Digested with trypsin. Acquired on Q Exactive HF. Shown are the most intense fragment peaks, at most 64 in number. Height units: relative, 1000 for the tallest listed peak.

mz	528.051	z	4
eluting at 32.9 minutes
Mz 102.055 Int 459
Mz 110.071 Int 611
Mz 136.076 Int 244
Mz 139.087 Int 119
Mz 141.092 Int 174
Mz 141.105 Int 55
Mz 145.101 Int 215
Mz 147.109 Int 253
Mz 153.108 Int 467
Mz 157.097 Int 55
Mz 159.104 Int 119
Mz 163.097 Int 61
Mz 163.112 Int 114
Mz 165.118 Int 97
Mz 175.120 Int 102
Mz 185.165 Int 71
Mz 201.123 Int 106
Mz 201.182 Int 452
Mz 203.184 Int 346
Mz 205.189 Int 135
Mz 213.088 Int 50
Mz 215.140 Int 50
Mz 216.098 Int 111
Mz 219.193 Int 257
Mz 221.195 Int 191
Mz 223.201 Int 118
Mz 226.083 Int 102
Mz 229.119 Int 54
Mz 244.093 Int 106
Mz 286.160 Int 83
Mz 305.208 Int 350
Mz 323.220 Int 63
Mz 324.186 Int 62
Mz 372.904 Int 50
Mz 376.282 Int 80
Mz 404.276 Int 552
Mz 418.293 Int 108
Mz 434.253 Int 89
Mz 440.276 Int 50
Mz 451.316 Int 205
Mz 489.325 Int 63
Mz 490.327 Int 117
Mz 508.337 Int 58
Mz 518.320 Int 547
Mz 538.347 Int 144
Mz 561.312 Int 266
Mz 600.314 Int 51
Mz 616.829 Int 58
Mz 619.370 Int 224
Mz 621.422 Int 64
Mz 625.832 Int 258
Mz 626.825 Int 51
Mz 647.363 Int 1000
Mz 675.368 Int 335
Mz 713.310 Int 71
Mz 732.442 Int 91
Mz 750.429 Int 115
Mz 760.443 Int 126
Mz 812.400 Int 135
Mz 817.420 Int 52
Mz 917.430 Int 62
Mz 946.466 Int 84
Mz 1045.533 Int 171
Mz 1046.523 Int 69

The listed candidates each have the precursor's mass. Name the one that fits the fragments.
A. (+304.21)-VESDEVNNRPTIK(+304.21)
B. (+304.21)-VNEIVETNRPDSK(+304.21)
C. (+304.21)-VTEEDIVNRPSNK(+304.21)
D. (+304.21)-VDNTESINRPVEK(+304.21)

Pick B, (+304.21)-VNEIVETNRPDSK(+304.21). Matches among the b and y ions: 2 for A, 10 for B, 2 for C and 2 for D.

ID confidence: 99%
Assignments:
102.055 → imm E
305.208 → whole tag
376.282 → a1
404.276 → b1
451.316 → y1
490.327 → a2
518.320 → b2
538.347 → y2
561.312 → y7(2+)
616.829 → y8-H2O(2+)
619.370 → a3
625.832 → y8(2+)
647.363 → b3
675.368 → y9(2+)
750.429 → y4
760.443 → b4